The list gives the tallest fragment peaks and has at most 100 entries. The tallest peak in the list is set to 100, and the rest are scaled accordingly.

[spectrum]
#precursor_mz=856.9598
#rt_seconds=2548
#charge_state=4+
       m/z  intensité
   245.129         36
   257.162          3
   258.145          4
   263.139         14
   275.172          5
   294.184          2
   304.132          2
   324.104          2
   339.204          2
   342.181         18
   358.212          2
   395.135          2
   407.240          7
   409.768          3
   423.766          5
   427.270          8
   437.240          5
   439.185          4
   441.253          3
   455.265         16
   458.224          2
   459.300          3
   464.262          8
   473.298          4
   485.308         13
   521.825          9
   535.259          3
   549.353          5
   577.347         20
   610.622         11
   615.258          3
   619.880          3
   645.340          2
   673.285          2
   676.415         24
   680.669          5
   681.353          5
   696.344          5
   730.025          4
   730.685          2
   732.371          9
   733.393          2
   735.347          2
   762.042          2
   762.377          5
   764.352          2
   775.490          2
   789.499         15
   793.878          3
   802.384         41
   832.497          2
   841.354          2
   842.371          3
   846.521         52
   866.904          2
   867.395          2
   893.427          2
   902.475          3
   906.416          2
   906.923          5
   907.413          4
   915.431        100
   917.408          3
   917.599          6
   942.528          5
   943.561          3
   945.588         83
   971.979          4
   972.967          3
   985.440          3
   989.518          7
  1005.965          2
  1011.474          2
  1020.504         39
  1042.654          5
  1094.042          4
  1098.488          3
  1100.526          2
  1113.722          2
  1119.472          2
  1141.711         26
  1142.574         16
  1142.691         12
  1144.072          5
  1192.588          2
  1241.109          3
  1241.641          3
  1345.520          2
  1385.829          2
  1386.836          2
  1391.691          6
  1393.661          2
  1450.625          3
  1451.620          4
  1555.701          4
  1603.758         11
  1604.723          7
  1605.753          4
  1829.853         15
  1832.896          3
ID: AVVHGIVLGVPVPFPIPEPDGC[+57.0215]K[+57.0215]SGISC[+57.0215]PIQK
Confidence in the match: favoured, 75%
Observed mass: 3423.810 Da
Labelled peaks: y16++ = 915.43; b10 = 945.59; b9 = 846.52; y14++ = 802.38; y18++ = 1020.50; int PF = 245.13; b12 = 1141.71; b7 = 676.42; b6 = 577.35; int PFP = 342.18; int PFPI = 455.27; b8 = 789.50; y16 = 1829.85; y4 = 485.31; y16+++ = 610.62; y14 = 1603.76; y6 = 732.37; b11++ = 521.83; b5 = 464.26; y9 = 989.52; b4 = 407.24; y12 = 1391.69; a10 = 917.60; a6 = 549.35; y12++ = 696.34; y16-NH3++ = 906.92; y18+++ = 680.67; y2 = 275.17; y20+++ 13C = 762.38; b9++ = 423.77; int PIPE = 437.24; b10++ = 473.30; y17++ = 971.98; y2-NH3 = 258.15; y19++ = 1094.04; int PEPD = 439.19; y8 = 902.48; y2-H2O = 257.16; b13++ = 619.88; int PDGC[+57.0215]K[+57.0215] = 615.26; int PVPF = 441.25; y14+++ = 535.26; b14 13C = 1386.84; y5 = 645.34; a12 = 1113.72; int PIQ = 339.20; y20+++ = 762.04; y15++ = 866.90; int PVP = 294.18; b14 = 1385.83; int FPI = 358.21

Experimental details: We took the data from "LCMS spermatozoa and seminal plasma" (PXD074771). The sample was prepared from Equus caballus. Proteolysis: trypsin. The mass spectrometer used was Q Exactive HF, with HCD as the fragmentation method.